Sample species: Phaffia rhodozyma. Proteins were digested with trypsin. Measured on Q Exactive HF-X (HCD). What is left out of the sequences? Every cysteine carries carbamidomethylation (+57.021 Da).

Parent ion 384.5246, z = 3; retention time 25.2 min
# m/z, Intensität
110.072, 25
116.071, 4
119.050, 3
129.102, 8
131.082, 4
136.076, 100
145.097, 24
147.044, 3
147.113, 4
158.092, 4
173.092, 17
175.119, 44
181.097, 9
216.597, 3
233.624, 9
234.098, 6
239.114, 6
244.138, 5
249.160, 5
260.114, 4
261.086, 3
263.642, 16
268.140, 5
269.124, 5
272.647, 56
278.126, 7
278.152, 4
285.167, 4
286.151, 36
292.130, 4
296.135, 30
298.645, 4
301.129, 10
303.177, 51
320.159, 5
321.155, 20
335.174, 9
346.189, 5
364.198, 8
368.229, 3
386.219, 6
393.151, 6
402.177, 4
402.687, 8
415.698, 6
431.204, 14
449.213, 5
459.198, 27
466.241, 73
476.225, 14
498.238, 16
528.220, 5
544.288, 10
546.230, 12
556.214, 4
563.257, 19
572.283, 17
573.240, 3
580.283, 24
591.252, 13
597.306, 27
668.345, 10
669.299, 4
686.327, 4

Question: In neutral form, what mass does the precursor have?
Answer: Using (m/z − 1.00728) × 3, the mass is 1150.552 Da.

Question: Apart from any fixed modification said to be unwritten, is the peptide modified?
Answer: None.

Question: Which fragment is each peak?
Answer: 175.119 (y1 +R), 303.177 (y2 +Q), 466.241 (y3 +Y), 233.624 (y3(2+)), 580.283 (y4 +N), 296.135 (b3 +GTH), 459.198 (b4 +Y), 572.283 (b5 +I), 686.327 (b6 +N), 158.092 (y1-NH3), 285.167 (y2-H2O), 286.151 (y2-NH3), 449.213 (y3-NH3), 563.257 (y4-NH3), 278.126 (b3-H2O), 669.299 (b6-NH3), 131.082 (a2), 268.140 (a3), 431.204 (a4), 544.288 (a5), 239.114 (internal-TH), 292.130 (internal-YQ), 301.129 (internal-HY), 402.177 (internal-THY), 110.072 (immonium H), 136.076 (immonium Y)

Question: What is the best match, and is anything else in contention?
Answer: {"GTHYINYQR": "99%"}
Likely co-fragmented peptide: TAVYGMK, charge 2, m/z 385.20; its peaks: 147.113 (y1), 173.092 (b2), 278.152 (y2), 335.174 (y3), 498.238 (y4), 597.306 (y5), 668.345 (y6)